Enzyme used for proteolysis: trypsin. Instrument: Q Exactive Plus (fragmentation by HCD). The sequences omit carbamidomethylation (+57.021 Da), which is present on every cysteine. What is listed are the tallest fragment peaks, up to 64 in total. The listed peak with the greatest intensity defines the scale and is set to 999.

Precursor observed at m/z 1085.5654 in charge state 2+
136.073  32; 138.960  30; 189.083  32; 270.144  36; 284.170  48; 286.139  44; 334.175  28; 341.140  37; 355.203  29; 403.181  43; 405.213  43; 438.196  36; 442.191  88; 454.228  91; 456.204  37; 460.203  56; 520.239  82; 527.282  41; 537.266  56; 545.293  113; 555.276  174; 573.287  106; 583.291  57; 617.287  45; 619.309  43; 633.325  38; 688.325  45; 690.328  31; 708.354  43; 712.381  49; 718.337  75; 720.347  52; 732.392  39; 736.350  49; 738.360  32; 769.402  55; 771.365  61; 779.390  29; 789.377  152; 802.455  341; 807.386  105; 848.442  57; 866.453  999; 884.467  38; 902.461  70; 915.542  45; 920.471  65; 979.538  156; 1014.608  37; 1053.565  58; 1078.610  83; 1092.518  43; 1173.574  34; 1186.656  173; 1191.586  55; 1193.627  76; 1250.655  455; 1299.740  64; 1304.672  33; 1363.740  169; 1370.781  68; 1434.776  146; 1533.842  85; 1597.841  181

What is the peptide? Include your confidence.
TSVDGIYAIGDVIPGPM[Oxidation]LAHK (0.99)

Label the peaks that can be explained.
866.453,y8
1250.655,y12
802.455,y8-CH4SO
1597.841,y15
555.276,b6-H2O
1186.656,y12-CH4SO
1363.740,y13
979.538,y9
789.377,b8-H2O
1434.776,y14
545.293,a6
573.287,b6
807.386,b8
442.191,b5-H2O
1533.842,y15-CH4SO
1078.610,y10
1193.627,y11
718.337,b7-H2O
902.461,b9-H2O
1370.781,y14-CH4SO
920.471,b9
1299.740,y13-CH4SO
1053.565,prec-CH4SO(2+)
583.291,int. PGPM[Oxidation]LA
460.203,b5
1191.586,b12
769.402,y7
712.381,y6
736.350,b7
284.170,y2
915.542,y9-CH4SO
286.139,int. DGI
708.354,a7
1092.518,b11
403.181,b4
405.213,int. GIYA
884.467,y17(2+)
1014.608,y10-CH4SO
270.144,b3-H2O
1173.574,b12-H2O
1304.672,b13
779.390,a8
334.175,int. GIY

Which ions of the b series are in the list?
b4, b5, b6, b7, b8, b9, b11, b12 and b13.

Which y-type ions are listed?
y2, y6, y7, y8, y9, y10, y11, y12, y13, y14, y15 and y17.

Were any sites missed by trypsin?
Zero.